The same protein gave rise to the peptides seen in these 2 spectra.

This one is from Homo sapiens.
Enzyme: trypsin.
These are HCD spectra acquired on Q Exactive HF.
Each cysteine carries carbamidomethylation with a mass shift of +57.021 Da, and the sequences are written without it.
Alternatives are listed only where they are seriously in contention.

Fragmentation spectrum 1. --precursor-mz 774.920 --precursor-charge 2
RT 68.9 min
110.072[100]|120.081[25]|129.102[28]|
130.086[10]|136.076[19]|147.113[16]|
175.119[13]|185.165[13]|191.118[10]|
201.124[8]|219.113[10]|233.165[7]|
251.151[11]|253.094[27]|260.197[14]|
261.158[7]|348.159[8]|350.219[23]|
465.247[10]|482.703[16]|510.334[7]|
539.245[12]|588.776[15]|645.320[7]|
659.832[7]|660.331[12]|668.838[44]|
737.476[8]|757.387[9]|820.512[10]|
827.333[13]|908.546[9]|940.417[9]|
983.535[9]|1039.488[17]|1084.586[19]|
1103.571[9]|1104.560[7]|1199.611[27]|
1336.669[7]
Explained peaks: 147.11 -> y1 +K, 260.20 -> y2 +L, 983.54 -> y8, 1084.59 -> y9 +T, 1199.61 -> y10 +D, 1336.67 -> y11 +H, 668.84 -> y11^2, 350.22 -> b3 +VLH, 465.25 -> b4 +D, 1039.49 -> b9, 588.78 -> b10^2 +H, 645.32 -> b11^2 +L, 129.10 -> y1-H2O, 130.09 -> y1-NH3, 659.83 -> y11-H2O^2, 660.33 -> y11-NH3^2, 185.17 -> a2, 251.15 -> internal LH, 253.09 -> internal HD, 110.07 -> imm(H)
Ranked matches: {"VLHDTMDLNHLLK": 0.99}

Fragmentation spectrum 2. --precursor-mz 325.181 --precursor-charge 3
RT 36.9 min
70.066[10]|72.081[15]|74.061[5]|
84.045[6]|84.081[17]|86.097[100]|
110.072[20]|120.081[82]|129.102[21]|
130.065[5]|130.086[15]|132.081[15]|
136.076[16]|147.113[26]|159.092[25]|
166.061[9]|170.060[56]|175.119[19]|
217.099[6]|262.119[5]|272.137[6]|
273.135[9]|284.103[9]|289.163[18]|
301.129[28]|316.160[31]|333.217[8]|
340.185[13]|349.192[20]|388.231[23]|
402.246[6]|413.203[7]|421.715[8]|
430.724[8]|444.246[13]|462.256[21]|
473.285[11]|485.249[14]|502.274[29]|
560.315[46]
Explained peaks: 175.12 -> y1 +R, 289.16 -> y2 +N, 402.25 -> y3 +L, 473.29 -> y4 +A, 560.32 -> y5 +S, 349.19 -> y6^2 +H, 430.72 -> y7^2 +Y, 272.14 -> y2-NH3, 340.19 -> y6-H2O^2, 421.72 -> y7-H2O^2, 86.10 -> imm(L/I), 110.07 -> imm(H), 136.08 -> imm(Y)
Ranked matches: {"LYHSALNR": 0.99}

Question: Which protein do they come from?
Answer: Cilia- and flagella-associated protein 97 (CFAP97, Q9P2B7).

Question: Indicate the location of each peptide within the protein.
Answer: VLHDTMDLNHLLK (339-351), LYHSALNR (421-428).

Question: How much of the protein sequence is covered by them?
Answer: 21 of 532 amino acid residues (4%).